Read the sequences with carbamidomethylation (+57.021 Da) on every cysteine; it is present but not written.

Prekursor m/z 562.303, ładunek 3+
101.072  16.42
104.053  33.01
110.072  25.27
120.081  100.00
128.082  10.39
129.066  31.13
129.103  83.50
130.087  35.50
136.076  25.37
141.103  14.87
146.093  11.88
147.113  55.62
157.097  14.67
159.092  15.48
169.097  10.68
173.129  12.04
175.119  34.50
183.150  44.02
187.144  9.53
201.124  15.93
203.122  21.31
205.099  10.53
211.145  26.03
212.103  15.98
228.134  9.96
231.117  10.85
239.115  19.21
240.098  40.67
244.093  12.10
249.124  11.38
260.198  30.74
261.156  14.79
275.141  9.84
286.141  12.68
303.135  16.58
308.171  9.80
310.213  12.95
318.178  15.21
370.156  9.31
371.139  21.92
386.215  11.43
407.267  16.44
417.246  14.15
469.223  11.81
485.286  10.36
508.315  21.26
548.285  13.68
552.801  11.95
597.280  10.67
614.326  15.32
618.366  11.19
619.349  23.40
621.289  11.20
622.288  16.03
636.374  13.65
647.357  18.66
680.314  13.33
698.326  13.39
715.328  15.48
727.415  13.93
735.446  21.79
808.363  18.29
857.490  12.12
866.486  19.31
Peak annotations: 147.113 = y1+, 261.156 = y2+, 318.178 = y3+, 417.246 = y4+, 548.285 = y5+, 647.357 = y6+, 857.490 = y8+, 715.328 = b6+, 129.103 = y1-H2O+, 130.087 = y1-NH3+, 104.053 = Imm-M
Matches:
1. IKDDENIPIVMVGNK (secure, 99%)
Modifications: none; Bonds covered: 8 of 14; Protein's organism: Neurospora crassa; Order not fixed by the main ion series: I1-N6, P8-I9

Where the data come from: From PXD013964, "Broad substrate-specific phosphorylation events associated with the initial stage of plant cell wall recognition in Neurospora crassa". The sample was taken from Neurospora crassa. The sample: strain: FGSC 2489; genotype: wild type; medium: Vogel's salts, pre-grown on 2% sucrose; treatment: cellobiose; dose: 0.5%; time: 2 minute. Digest: trypsin. Spectra from Q Exactive.